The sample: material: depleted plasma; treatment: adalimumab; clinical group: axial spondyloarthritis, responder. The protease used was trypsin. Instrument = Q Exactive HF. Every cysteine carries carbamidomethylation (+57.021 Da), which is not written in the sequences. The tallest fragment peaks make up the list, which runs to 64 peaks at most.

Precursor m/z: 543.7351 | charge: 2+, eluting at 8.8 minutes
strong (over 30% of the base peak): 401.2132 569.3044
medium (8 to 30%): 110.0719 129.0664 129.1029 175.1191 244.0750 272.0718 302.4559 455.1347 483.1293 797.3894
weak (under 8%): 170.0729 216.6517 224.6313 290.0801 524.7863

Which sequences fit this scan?
ECNNPAPQ[Deamidated]R - 95%

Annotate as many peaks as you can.
175.12 y1 | 401.21 y3 | 569.30 y5 | 797.39 y7 | 290.08 b2 | 272.07 b2-H2O

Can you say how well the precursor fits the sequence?
A theoretical m/z of 543.7353 puts the error at -0.3 ppm.

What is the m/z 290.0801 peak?
Ion: b2. m/z: 290.0801. Corresponds to the first 2 residues (EC), charge 1+.

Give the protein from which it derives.
Complement component C6 (C6, P13671), residues 588 to 596.